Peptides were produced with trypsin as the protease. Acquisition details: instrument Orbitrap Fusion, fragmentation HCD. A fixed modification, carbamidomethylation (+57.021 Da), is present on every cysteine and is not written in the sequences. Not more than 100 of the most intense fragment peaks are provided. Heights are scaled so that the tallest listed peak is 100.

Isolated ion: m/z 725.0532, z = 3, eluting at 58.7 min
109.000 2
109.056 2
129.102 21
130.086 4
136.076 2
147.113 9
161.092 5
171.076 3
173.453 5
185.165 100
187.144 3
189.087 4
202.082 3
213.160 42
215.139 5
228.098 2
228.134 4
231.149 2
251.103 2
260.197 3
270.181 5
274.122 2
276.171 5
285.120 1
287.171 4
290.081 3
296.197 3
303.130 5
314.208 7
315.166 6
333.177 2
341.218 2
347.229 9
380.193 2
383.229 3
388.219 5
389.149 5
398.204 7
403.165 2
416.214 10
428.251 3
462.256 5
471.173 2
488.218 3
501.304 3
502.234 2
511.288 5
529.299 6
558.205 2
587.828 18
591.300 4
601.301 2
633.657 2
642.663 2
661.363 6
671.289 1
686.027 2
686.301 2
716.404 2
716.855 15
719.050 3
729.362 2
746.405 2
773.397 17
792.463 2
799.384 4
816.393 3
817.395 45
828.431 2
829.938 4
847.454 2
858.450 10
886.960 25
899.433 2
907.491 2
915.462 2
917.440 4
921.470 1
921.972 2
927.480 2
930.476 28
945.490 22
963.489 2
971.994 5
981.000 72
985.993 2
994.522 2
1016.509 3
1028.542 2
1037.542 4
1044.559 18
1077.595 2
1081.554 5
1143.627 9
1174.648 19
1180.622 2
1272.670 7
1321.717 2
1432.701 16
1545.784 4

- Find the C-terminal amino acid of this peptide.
  It is lysine (K).

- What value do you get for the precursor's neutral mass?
  Neutral mass = 3 × (m/z − 1.00728) = 2172.138 Da.

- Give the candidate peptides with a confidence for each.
  VITSGGLICEVVKPEEDSIK [confident]

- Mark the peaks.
  147.113 [y1], 260.197 [y2], 347.229 [y3], 462.256 [y4], 591.300 [y5], 817.395 [y7], 945.490 [y8], 1044.559 [y9], 1143.627 [y10], 1272.670 [y11], 1432.701 [y12], 716.855 [y12^2], 1545.784 [y13], 773.397 [y13^2], 829.938 [y14^2], 858.450 [y15^2], 886.960 [y16^2], 930.476 [y17^2], 981.000 [y18^2], 1037.542 [y19^2], 213.160 [b2], 314.208 [b3], 129.102 [y1-H2O], 130.086 [y1-NH3], 799.384 [y7-H2O], 927.480 [y8-H2O], 921.470 [y17-H2O^2], 971.994 [y18-H2O^2], 1028.542 [y19-H2O^2], 296.197 [b3-H2O], 383.229 [b4-H2O], 847.454 [b16-H2O^2], 185.165 [a2], 719.050 [parent-H2O^3], 161.092 [internal TS-CO], 171.076 [internal TS-H2O], 187.144 [internal IT-CO], 189.087 [internal TS], 202.082 [internal SGG], 215.139 [internal IT], 228.134 [internal GGL], 274.122 [internal IC], 290.081 [internal CE], 303.130 [internal TSGG], 315.166 [internal SGGL], 341.218 [internal GGLI], 389.149 [internal CEV], 403.165 [internal ICE], 471.173 [internal PEED], 488.218 [internal CEVV], 502.234 [internal ICEV], 558.205 [internal PEEDS], 671.289 [internal PEEDSI], 921.972 [y17-H2O^2+i]
Likely co-fragmented peptide: KFPGLDAFLKGEK (2+), giving 276.171 [b2], 333.177 [y3], 792.463 [y7], 907.491 [y8], 1077.595 [y10], 1174.648 [y11], 1321.717 [y12]